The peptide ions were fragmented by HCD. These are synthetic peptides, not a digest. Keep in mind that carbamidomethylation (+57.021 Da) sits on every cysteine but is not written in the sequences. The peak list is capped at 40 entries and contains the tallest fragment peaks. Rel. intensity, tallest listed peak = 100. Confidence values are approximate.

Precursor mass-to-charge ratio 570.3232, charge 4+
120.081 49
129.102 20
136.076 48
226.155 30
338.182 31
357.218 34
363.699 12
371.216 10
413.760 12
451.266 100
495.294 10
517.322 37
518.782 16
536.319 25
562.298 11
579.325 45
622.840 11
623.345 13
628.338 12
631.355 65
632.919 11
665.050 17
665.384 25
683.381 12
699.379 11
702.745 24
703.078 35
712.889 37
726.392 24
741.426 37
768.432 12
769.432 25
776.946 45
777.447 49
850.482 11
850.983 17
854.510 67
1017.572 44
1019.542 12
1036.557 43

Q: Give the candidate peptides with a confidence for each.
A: GDLVRSILYPKPVNFQLYR
Confidence in the match: 99%
Alternative assignments: none

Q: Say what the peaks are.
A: 338.182 = y2, 451.266 = y3, 579.325 = y4, 726.392 = y5, 363.699 = y5++, 1036.557 = y8, 518.782 = y8++, 631.355 = y10++, 712.889 = y11++, 769.432 = y12++, 665.050 = y16+++, 702.745 = y17+++, 628.338 = b6, 741.426 = b7, 371.216 = b7++, 854.510 = b8, 1017.572 = b9, 776.946 = b14++, 850.482 = b15++, 562.298 = y4-NH3, 622.840 = y10-NH3++, 768.432 = b14-NH3++, 226.155 = internal-PK, 536.319 = internal-PKPVN, 699.379 = internal-PVNFQL, 120.081 = immonium F, 136.076 = immonium Y, 623.345 = y10-NH3++ iso1, 665.384 = y16+++ iso1, 703.078 = y17+++ iso1, 777.447 = b14++ iso1, 850.983 = b15++ iso1